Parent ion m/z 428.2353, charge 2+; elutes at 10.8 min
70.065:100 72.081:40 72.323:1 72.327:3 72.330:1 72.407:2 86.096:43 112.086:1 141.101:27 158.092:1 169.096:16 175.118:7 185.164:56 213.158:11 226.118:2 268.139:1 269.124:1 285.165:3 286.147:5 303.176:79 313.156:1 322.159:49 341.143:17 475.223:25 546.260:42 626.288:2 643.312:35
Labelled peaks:
- 175.12: y1
- 303.18: y2
- 475.22: y4
- 546.26: y5
- 643.31: y6
- 322.16: y6++
- 213.16: b2
- 158.09: y1-NH3
- 285.17: y2-H2O
- 286.15: y2-NH3
- 626.29: y6-NH3
- 313.16: y6-H2O++
- 185.16: a2
- 141.10: int(PA-CO)
- 169.10: int(PA)
- 226.12: int(PAG)
- 341.14: int(PAGD)
- 70.07: immonium P
- 72.08: immonium V
- 86.10: immonium L/I
- 112.09: immonium R-NH3
Leading candidate: VLPAGDQR
ID confidence: 0.99
PTMs: none | Monoisotopic mass: 854.4610 Da | Mass error: -5.8 ppm | Intensity explained: 98% | Bond coverage: 5 of 7 | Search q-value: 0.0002

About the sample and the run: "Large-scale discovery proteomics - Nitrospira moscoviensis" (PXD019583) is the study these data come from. The sample was prepared from Nitrospira moscoviensis. Conditions of this sample: run type: fraction series; strain: M-1; genome: NZ_CP011801.1; material: cells; medium: NOB mineral salts medium with nitrite; setting: membrane bioreactor, steady state; extract: soluble protein fraction, high pH reversed-phase fractionated; fraction: high pH fraction 2. Proteins were proteolysed with trypsin. The spectra were recorded on Q Exactive.